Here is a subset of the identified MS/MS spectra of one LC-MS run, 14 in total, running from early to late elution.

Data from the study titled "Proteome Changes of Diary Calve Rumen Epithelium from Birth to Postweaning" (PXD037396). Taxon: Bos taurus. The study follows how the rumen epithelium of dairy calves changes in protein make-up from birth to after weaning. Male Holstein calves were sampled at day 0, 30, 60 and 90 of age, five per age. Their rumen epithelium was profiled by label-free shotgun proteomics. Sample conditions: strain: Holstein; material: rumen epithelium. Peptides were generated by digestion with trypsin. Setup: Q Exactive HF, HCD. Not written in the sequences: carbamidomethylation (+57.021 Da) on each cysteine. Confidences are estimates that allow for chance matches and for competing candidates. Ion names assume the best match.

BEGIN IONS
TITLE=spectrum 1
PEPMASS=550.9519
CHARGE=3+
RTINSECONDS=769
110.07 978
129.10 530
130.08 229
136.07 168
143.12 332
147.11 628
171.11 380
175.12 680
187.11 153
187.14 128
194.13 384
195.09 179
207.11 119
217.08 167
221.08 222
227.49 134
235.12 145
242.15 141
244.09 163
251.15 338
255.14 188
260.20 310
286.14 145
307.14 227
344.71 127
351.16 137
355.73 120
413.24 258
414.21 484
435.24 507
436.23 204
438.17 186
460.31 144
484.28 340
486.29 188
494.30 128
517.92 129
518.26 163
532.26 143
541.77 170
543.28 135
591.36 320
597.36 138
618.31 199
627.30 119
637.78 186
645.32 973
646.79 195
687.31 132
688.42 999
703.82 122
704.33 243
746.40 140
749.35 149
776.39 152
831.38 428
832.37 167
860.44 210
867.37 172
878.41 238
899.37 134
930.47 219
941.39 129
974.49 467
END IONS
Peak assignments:
ion	m/z
imm. H	110.07
y1-H2O	129.10
y1-NH3	130.08
y1	147.11
a2	187.11
y2	260.20
y6 2+	355.73
y7 2+	413.24
y4	460.31
y14 3+	517.92
y14 3+ M+1	518.26
y5	597.36
b12-H2O 2+	637.78
b12 2+	646.79
b13-H2O 2+	687.31
y14 2+	776.39
b9	941.39
Rank 1: VDGHSSKDDIHTVLK
Confidence: 99%
Runners-up: none close
Modifications: none | Error: -2.1 ppm | Backbone bonds with an ion: 8 of 14 | Precursor neutral mass: 1649.834 Da | Order taken from the database: D2-D8

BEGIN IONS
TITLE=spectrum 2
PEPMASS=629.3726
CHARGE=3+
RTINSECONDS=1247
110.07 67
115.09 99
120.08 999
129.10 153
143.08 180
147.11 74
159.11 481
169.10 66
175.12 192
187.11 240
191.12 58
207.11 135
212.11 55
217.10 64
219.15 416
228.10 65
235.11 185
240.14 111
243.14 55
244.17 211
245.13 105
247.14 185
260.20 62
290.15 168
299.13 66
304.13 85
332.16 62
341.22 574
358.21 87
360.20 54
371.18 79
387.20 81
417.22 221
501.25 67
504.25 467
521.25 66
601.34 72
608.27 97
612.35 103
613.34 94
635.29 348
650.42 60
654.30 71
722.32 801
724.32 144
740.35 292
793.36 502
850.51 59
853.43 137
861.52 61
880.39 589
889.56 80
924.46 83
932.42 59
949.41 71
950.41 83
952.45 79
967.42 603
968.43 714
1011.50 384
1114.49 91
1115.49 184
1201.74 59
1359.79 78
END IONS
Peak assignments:
ion	m/z
y1-H2O	129.10
y1	147.11
a2	159.11
b2-H2O	169.10
b2	187.11
y2	244.17
y3	341.22
y6	650.42
y16 2+	850.51
y9	889.56
y12	1201.74
Rank 1: SVLEQKPSKPAAPLVPPK
Confidence: 90%
Runners-up: none close
Modifications: none | Error: -4.1 ppm | Backbone bonds with an ion: 7 of 17 | Precursor neutral mass: 1885.096 Da | Order taken from the database: S1-V2, L3-K6, P7-K9, P10-A12, P13-V15
Another precursor seems to contribute: AAFSSASMSGGAGR (2+, m/z 628.79): b2 143.08, y1 175.12, b3 290.15, y4 360.20, y5 417.22, y6 504.25, y7 635.29, y8 722.32, y9 793.36, y10 880.39, y11 967.42, y12 1114.49

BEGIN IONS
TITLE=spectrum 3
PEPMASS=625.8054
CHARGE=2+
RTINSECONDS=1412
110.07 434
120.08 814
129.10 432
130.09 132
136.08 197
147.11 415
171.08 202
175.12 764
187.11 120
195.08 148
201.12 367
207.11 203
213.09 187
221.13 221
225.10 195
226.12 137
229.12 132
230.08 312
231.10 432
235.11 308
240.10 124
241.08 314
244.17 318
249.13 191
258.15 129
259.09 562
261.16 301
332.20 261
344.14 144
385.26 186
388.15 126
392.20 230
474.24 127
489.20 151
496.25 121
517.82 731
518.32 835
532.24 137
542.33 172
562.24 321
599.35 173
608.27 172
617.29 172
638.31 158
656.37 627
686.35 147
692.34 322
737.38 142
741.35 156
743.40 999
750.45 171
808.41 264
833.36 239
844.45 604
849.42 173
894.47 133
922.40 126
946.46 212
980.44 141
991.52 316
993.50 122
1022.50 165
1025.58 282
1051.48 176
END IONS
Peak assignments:
ion	m/z
imm. F	120.08
y1-H2O	129.10
y1-NH3	130.09
y1	147.11
a2	231.10
b2-H2O	241.08
y2-NH3	258.15
b2	259.09
y3	332.20
b3-H2O	388.15
b4-H2O	489.20
y5	542.33
y6	599.35
y7	656.37
y8	743.40
y9	844.45
y10	991.52
Rank 1: EEFTSGGPLGQK at M+1
Confidence: 90%
Runners-up: none close
Modifications: none | Backbone bonds with an ion: 8 of 11 | Precursor neutral mass: 1249.596 Da (M+1 peak) | Order taken from the database: P8-L9, G10-Q11
Another precursor seems to contribute: LDDVAVHYYR (2+, m/z 625.81): y1 175.12, b3 344.14, y5 737.38, y6 808.41, y8 1022.50

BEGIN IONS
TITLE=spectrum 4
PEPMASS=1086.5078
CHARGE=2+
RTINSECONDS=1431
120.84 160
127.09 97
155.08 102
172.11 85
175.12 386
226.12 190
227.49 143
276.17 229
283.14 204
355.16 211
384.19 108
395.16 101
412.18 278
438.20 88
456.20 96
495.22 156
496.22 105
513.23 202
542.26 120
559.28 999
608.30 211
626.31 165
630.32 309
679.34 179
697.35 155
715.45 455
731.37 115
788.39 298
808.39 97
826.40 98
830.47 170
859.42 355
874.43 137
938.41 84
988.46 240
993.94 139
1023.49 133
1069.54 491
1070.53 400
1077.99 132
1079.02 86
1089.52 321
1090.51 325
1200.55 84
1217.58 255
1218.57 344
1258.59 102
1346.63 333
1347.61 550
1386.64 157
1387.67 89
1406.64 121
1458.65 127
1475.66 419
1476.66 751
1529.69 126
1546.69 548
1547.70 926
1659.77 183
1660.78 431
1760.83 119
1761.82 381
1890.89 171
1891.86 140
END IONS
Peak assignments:
ion	m/z
a2	127.09
b2	155.08
y1	175.12
int. PQ	226.12
y2	276.17
b3	283.14
int. PQE	355.16
a4	384.19
b4-NH3	395.16
b4	412.18
int. PQET	456.20
b5-H2O	495.22
b5	513.23
y5-NH3	542.26
y5	559.28
b6-H2O	608.30
b6	626.31
y6	630.32
b7-H2O	679.34
b7	697.35
y7	731.37
y8	788.39
b8-H2O	808.39
b8	826.40
y9	859.42
b9-NH3	938.41
y10	988.46
precursor-NH3 2+	1077.99
y11	1089.52
y12-NH3	1200.55
y12	1217.58
y13	1346.63
y14-NH3	1458.65
y14	1475.66
y15-NH3	1529.69
y15	1546.69
y15 M+1	1547.70
y16	1659.77
y17	1760.83
Rank 1: GPQETLAEEQTEAGTAPGETR
Confidence: 99%
Runners-up: none close
Modifications: none | Error: +1.5 ppm | Backbone bonds with an ion: 17 of 20 | Precursor neutral mass: 2171.001 Da | Order taken from the database: G1-P2, P17-E19

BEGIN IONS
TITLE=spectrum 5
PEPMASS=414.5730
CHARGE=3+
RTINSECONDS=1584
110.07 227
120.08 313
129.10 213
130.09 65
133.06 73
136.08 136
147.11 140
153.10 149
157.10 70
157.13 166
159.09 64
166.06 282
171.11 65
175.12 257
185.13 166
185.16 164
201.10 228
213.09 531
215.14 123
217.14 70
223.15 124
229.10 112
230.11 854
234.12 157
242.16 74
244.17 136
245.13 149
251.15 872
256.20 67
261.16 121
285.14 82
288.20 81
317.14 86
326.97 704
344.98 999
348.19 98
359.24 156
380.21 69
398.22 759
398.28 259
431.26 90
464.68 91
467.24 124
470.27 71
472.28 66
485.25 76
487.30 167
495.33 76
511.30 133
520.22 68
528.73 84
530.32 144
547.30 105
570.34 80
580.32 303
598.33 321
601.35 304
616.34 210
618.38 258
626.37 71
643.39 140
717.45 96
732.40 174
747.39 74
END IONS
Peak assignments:
ion	m/z
y1	175.12
y2	288.20
y3	359.24
b4	398.28
y4-NH3	470.27
y4	487.30
b5	495.33
y5-H2O	598.33
y5	616.34
b6	626.37
y6	747.39
Rank 1: KGLVPMEQAIR
Confidence: 90%
Runners-up: none close
Modifications: none | Error: +0.8 ppm | Backbone bonds with an ion: 7 of 10 | Precursor neutral mass: 1240.697 Da | Order taken from the database: K1-V4

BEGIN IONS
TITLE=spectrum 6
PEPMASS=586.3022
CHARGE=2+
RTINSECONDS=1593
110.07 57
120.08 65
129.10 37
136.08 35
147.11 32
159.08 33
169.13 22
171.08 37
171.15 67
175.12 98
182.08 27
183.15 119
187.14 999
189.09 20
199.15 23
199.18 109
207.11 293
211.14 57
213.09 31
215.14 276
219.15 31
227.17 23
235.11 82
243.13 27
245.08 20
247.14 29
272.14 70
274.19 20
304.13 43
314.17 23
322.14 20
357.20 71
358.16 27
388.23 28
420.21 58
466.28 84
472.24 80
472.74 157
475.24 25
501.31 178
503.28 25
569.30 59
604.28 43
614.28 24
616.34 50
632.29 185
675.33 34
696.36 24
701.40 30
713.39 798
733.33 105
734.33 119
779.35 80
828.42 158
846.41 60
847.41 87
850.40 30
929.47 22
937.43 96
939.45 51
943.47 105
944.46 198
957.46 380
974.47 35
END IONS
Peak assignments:
ion	m/z
y1	175.12
a2	187.14
int. DP	213.09
b2	215.14
int. LE	243.13
int. ED	245.08
y2	274.19
y6 2+	357.20
int. LED	358.16
y3	388.23
y4	501.31
y5	616.34
y6-NH3	696.36
y6	713.39
y7	828.42
y8-H2O	939.45
y8	957.46
Rank 1: TLEDPDLNVR
Confidence: 99%
Runners-up: none close
Modifications: none | Error: +1.5 ppm | Backbone bonds with an ion: 8 of 9 | Precursor neutral mass: 1170.590 Da | Order taken from the database: T1-L2

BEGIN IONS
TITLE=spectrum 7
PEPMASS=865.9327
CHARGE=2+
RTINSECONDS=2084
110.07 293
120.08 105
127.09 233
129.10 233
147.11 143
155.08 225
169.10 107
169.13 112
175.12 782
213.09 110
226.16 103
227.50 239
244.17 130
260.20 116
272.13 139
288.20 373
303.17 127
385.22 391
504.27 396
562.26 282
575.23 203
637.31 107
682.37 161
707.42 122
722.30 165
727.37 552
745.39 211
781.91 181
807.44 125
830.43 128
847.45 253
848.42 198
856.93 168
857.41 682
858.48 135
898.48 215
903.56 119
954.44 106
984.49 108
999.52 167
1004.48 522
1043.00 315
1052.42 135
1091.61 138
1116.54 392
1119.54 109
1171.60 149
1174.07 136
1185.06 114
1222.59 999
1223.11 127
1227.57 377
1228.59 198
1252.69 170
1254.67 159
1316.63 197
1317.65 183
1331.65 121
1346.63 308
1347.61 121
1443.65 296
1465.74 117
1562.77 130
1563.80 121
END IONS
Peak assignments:
ion	m/z
y1	175.12
y2	288.20
b3	385.22
y4	504.27
b6	727.37
precursor-H2O 2+	856.93
precursor-NH3 2+	857.41
b8	984.49
y8	1004.48
b10	1227.57
y11	1346.63
b12	1443.65
Rank 1: RLDQVDWAQDSELR
Confidence: 90%
Runners-up: none close
Modifications: none | Error: +7.2 ppm | Backbone bonds with an ion: 6 of 13 | Precursor neutral mass: 1729.851 Da | Order taken from the database: R1-D3, Q4-D6, W7-A8, Q9-D10, S11-E12

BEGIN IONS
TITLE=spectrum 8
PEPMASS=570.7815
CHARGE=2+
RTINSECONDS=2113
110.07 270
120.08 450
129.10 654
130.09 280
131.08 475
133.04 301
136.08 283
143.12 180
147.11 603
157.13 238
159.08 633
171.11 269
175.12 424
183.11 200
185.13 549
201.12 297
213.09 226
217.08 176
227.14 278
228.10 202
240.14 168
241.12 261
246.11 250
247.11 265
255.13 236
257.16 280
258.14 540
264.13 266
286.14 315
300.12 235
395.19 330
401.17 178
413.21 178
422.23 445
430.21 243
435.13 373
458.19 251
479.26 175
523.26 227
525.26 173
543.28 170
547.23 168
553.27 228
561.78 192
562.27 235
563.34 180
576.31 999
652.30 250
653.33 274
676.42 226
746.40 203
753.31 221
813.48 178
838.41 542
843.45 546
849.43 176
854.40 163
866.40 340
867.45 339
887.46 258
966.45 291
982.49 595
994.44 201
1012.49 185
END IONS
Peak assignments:
ion	m/z
imm. F	120.08
y1-H2O	129.10
y1-NH3	130.09
imm. C(cam)	133.04
imm. Y	136.08
y1	147.11
y4 2+	240.14
y2-H2O	257.16
y2-NH3	258.14
a2	264.13
int. PGFQ	430.21
b3-NH3	435.13
y4	479.26
b4-H2O	547.23
precursor-H2O 2+	561.78
precursor-NH3 2+	562.27
y5	576.31
y7	849.43
b7	866.40
a8	966.45
b8	994.44
y8	1012.49
Rank 1: QYCLPGFQK
Confidence: 99%
Runners-up: none close
Modifications: only the fixed ones | Error: +4.5 ppm | Backbone bonds with an ion: 6 of 8 | Precursor neutral mass: 1139.548 Da | Order taken from the database: C3-L4, G6-F7

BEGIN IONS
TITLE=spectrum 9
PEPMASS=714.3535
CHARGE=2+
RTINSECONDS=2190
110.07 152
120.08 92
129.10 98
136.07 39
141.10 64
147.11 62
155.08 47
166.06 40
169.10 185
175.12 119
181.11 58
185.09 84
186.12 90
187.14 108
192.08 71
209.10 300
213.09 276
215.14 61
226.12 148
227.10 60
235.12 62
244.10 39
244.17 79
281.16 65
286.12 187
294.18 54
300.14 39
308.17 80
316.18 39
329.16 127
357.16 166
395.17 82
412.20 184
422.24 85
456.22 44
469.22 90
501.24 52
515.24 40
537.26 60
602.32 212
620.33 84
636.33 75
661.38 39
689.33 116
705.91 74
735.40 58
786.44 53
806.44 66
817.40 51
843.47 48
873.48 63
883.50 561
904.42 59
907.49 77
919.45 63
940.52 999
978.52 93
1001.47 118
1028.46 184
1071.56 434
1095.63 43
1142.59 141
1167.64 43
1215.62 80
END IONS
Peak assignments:
ion	m/z
y1	175.12
int. GPA	226.12
b3	286.12
int. PAM	300.14
a4	329.16
b4	357.16
y6	602.32
y13 2+	620.33
y8	786.44
y9	883.50
y10	940.52
y11	1071.56
y12	1142.59
Rank 1: MGPAMGPALGAGIER
Confidence: 90%
Runners-up: none close
Modifications: none | Error: -9.5 ppm | Backbone bonds with an ion: 8 of 14 | Precursor neutral mass: 1426.692 Da | Order taken from the database: M1-G2, A8-L9, G10-E14
Another precursor seems to contribute: AHVGKPAPEFQATAVVDGAFK (3+, m/z 714.04): y1 147.11, b2 209.10, y2 294.18, b3 308.17, y4 422.24, y5 537.26, y6 636.33, b7 661.38, y7 735.40, y8 806.44, y9 907.49, y10 978.52

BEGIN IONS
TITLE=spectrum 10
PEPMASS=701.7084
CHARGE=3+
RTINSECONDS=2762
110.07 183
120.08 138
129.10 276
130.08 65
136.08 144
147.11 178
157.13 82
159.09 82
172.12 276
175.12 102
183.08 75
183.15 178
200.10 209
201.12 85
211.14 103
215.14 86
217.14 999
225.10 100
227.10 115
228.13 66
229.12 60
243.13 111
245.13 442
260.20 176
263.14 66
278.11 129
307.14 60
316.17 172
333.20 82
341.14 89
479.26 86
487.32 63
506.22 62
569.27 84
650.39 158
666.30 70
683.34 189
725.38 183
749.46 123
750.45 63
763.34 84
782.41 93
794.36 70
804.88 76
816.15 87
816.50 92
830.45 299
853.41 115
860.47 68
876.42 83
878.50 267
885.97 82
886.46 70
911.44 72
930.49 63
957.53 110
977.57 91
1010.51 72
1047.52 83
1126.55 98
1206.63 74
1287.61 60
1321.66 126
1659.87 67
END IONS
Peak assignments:
ion	m/z
y1-H2O	129.10
y1-NH3	130.08
imm. Y	136.08
y1	147.11
int. PL-CO	183.15
int. AQ	200.10
int. VE-CO	201.12
int. PL	211.14
a2	217.14
int. NI	228.13
int. VE	229.12
b2	245.13
y2	260.20
int. VY	263.14
int. YN	278.11
b3	316.17
y4	487.32
int. EVYN	506.22
y5	650.39
int. PLKDND	683.34
y12 2+	725.38
y6	749.46
y14 2+	830.45
y7	878.50
y15-NH3 2+	885.97
y8	977.57
b10	1126.55
y10	1206.63
y11	1321.66
y14	1659.87
Rank 1: MLAQPLKDNDVEVYNIIK
Confidence: 99%
Runners-up: none close
Modifications: none | Error: -2.3 ppm | Backbone bonds with an ion: 13 of 17 | Precursor neutral mass: 2102.103 Da | Order taken from the database: M1-L2, P5-L6, N9-D10, N15-I16

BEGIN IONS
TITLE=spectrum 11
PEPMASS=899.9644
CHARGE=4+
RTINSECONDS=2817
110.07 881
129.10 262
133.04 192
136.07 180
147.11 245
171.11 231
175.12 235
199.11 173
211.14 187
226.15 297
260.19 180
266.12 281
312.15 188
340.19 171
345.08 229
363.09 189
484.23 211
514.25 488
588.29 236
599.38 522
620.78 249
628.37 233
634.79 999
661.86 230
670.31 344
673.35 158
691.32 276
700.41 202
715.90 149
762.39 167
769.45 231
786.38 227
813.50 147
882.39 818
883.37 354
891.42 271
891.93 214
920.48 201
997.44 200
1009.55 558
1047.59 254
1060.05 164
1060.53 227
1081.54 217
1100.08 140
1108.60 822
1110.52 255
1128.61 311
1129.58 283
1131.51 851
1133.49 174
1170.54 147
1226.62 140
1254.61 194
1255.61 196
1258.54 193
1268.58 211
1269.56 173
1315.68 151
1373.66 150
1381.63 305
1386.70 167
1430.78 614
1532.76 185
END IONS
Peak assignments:
ion	m/z
imm. H	110.07
y1-H2O	129.10
imm. C(cam)	133.04
imm. Y	136.07
y1	147.11
int. PT-CO	171.11
int. PT	199.11
int. LP	211.14
int. PK	226.15
y2	260.19
int. PLE	340.19
b3-H2O	345.08
b3	363.09
int. PSSTSK	588.29
y5	599.38
b11 2+	634.79
y19 3+	673.35
b12 2+	691.32
y6	700.41
y13 2+	715.90
y7	813.50
y26 3+	920.48
y19 2+	1009.55
y9	1047.59
y20 2+	1060.05
y21-NH3 2+	1100.08
y21 2+	1108.60
b10	1131.51
b11	1268.58
b12	1381.63
y13	1430.78
Rank 1: DSCYSPKPPVHLPTPSSTSKPNTASFLTPLEIK
Confidence: 90%
Runners-up: none close
Modifications: only the fixed ones | Error: +1.5 ppm | Backbone bonds with an ion: 14 of 32 | Precursor neutral mass: 3595.828 Da | Order taken from the database: D1-C3, Y4-K7, P8-V10, P15-K20, P21-A24, S25-F26, P29-E31

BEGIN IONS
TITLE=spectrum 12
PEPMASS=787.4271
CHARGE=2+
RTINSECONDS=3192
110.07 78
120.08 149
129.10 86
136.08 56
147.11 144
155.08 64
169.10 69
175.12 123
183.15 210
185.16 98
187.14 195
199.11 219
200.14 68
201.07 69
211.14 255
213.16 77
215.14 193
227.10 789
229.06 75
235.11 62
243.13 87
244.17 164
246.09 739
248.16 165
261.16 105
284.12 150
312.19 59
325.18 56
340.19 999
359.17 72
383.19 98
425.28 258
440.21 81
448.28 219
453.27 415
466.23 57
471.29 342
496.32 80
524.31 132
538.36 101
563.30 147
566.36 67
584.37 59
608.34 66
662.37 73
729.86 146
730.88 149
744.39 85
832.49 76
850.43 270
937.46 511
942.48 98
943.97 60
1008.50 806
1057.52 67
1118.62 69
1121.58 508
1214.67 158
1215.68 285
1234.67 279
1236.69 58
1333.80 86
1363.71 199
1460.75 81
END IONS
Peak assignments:
ion	m/z
y1-H2O	129.10
y1	147.11
a2	183.15
int. LT-CO	187.14
int. PE-CO	199.11
b2	211.14
int. LT	215.14
int. PE	227.10
int. EL	243.13
y2	248.16
a3	312.19
b3	340.19
a4	425.28
y4	448.28
b4	453.27
int. PELLA	524.31
a5	538.36
y5	563.30
b5	566.36
y6	662.37
y14 2+	730.88
y8	850.43
y9	937.46
y10	1008.50
y11	1121.58
y12	1234.67
y13	1363.71
Rank 1: IPELLASGMVDSLTK
Confidence: 99%
Runners-up: none close
Modifications: none | Error: -2.3 ppm | Backbone bonds with an ion: 12 of 14 | Precursor neutral mass: 1572.840 Da | Order taken from the database: G8-M9, S12-L13

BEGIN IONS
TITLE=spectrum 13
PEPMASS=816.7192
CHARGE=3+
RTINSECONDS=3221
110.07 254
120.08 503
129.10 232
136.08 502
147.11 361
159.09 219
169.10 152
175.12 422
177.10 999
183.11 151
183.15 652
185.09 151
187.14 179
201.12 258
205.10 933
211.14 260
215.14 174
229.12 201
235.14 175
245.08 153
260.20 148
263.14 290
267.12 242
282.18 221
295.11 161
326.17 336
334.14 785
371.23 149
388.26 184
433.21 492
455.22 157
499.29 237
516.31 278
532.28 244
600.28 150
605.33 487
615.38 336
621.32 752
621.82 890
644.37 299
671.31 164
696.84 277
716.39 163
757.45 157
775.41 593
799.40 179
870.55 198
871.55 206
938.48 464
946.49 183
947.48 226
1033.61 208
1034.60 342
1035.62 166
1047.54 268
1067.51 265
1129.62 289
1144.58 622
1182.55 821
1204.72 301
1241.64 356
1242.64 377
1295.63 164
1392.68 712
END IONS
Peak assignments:
ion	m/z
imm. F	120.08
y1-H2O	129.10
imm. Y	136.08
y1	147.11
a2	177.10
int. PI-CO	183.15
int. EV-CO	201.12
b2	205.10
int. PI	211.14
int. EV	229.12
int. VY-CO	235.14
int. DE	245.08
y2	260.20
int. VY	263.14
int. YM-CO	267.12
int. YM	295.11
int. PID	326.17
b3	334.14
y3-NH3	371.23
y3	388.26
b4	433.21
y4-NH3	499.29
b5	532.28
y5	615.38
y11 2+	696.84
y6	775.41
y7	938.48
y8	1067.51
y9	1182.55
y10	1295.63
y11	1392.68
Rank 1: GFEVVYMTEPIDEYCVQQLK
Confidence: 99%
Runners-up: none close
Modifications: only the fixed ones | Error: -1.3 ppm | Backbone bonds with an ion: 14 of 19 | Precursor neutral mass: 2447.136 Da | Order taken from the database: G1-F2, Y6-E9, V16-Q17

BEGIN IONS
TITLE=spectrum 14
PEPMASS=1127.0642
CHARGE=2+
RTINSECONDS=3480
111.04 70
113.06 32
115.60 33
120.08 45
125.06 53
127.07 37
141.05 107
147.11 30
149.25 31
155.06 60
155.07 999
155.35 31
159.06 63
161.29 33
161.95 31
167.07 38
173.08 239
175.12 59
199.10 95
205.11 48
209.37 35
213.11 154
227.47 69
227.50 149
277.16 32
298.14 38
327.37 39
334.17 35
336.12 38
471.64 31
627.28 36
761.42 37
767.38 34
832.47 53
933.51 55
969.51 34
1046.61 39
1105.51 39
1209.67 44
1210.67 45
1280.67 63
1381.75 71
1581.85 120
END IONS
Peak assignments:
ion	m/z
y1	147.11
y7	761.42
y8	832.47
y9	933.51
y10	1046.61
y11	1209.67
y11 M+1	1210.67
y12	1280.67
y13	1381.75
y15	1581.85
Rank 1: GGVDDEVSLTAYITAALLEMGK
Confidence: 90%
Runners-up: none close
Modifications: none | Error: -4.8 ppm | Backbone bonds with an ion: 9 of 21 | Precursor neutral mass: 2252.114 Da | Order taken from the database: G1-V7, S8-L9, A16-G21